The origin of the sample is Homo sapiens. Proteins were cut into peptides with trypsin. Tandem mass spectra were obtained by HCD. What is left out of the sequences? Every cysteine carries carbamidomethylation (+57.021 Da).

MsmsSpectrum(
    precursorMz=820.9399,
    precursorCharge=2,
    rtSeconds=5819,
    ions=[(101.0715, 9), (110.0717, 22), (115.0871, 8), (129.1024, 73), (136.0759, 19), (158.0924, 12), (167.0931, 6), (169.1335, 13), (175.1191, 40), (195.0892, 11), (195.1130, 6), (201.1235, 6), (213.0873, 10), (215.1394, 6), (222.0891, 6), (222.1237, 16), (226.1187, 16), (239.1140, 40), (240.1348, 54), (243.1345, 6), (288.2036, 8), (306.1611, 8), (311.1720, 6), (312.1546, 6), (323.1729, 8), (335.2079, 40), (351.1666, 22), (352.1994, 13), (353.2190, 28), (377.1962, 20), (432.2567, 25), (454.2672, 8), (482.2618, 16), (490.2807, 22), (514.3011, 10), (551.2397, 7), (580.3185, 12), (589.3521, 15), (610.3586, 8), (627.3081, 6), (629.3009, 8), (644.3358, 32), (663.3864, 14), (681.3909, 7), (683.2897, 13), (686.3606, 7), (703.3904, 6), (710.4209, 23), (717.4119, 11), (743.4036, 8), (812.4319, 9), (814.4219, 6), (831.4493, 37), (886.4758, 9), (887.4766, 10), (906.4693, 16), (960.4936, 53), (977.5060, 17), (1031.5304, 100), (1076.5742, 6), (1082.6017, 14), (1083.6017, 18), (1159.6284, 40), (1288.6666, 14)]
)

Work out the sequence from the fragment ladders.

With a charge of 2+, the precursor at m/z 820.9399 amounts to 1639.865 Da as a neutral molecule.

y series, read from the C-terminus, beginning at water plus a proton (19.018):
y1 175.1191: +156.1013 = R
y2 306.1611: +131.0420 = M
y3 377.1962: +71.0351 = A
y4 490.2807: +113.0845 = L/I
y5 589.3521: +99.0714 = V
y6 717.4119: +128.0598 = Q
y7 831.4493: +114.0374 = N
y8 960.4936: +129.0443 = E
y9 1031.5304: +71.0368 = A
y10 1159.6284: +128.0980 = K
y11 1288.6666: +129.0382 = E
Step from the last y ion to MH+: 352.21 = a gap of unknown composition

b series, read from the N-terminus, starting from a proton (1.007):
b(n) 240.1348: +239.1275 = a gap of unknown composition
b(n) 353.2190: +113.0842 = L/I
b(n) 482.2618: +129.0428 = E
b(n) 610.3586: +128.0968 = K
b(n) 681.3909: +71.0323 = A

What the steps support is <239.1275>LEKAENQVLAMR; they leave the rest open. Mass does not tell L from I, so L stands for either.

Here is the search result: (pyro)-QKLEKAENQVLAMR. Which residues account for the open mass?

(pyro)-QK accounts for the 239.1275 gap (calc. 239.127).
The peptide's calculated mass is 1639.872 Da.

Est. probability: 0.99
Fragment matches: 175.1191 is y1; 306.1611 is y2; 377.1962 is y3; 490.2807 is y4; 589.3521 is y5; 717.4119 is y6; 831.4493 is y7; 960.4936 is y8; 1031.5304 is y9; 1159.6284 is y10; 580.3185 is y10^2; 1288.6666 is y11; 240.1348 is b2; 353.2190 is b3; 482.2618 is b4; 610.3586 is b5; 681.3909 is b6; 158.0924 is y1-NH3; 814.4219 is y7-NH3; 222.1237 is b2-H2O; 335.2079 is b3-H2O; 663.3864 is b6-H2O; 906.4693 is b8-H2O; 454.2672 is a4; 812.4319 is parent-NH3^2; 215.1394 is int. LE-CO; 243.1345 is int. LE; 101.0715 is Imm-Q